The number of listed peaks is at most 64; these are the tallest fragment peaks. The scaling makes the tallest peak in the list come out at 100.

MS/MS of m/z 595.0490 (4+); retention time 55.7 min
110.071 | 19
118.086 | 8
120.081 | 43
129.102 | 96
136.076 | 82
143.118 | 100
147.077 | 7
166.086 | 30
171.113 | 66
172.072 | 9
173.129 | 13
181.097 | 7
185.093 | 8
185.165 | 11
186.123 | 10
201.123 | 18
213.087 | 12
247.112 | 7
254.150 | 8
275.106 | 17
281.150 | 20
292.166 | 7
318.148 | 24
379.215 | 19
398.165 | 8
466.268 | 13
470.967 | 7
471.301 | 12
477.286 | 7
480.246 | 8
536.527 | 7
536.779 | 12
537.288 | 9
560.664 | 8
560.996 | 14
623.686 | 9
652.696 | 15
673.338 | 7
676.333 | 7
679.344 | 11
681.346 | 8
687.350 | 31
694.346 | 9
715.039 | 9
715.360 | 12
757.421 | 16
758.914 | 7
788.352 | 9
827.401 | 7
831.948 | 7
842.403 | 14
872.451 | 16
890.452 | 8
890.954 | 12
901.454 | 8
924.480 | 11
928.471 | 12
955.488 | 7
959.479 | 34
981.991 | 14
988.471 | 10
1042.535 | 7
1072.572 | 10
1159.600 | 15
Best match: AVM[Oxidation]PDGQFKDISLSDYKGKYV 99%
PTMs: oxidation on M3; Bond coverage: 13 of 20; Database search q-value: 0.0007; Source protein: Peroxiredoxin-1 (PRDX1, Q06830); Neutral mass: 2376.167 Da; Stretches of unproven order: A1-V2, G6-Q7, F8-I11, Y16-K17, G18-K19
Annotated peaks:
y1	118.086
imm F	120.081
imm Y	136.076
a2	143.118
b2	171.113
int(IS-CO)	173.129
int(PD-CO)	185.093
int(KG)	186.123
int(IS)	201.123
int(PD)	213.087
int(VM[Oxidation])	247.112
b3-CH4SO	254.150
y2	281.150
int(YK)	292.166
b3	318.148
y6^2	379.215
int(PDGQ)	398.165
y4	466.268
y8^2	480.246
y18^3	687.350
y6	757.421
y14^2	831.948
y7	872.451
y16^2	924.480
y8	959.479
y17^2	981.991
y9	1072.572
y10	1159.600

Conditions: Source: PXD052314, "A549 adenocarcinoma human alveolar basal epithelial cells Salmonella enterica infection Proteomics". The study covers Escherichia coli and Homo sapiens. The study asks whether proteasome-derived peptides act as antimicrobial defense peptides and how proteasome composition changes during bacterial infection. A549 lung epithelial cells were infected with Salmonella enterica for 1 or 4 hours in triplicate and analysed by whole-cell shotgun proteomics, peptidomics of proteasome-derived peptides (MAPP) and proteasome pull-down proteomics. The sample: strain: A549; material: cells. No protease step here; the peptides were measured undigested. Fragmentation: HCD; instrument: Orbitrap Exploris 480.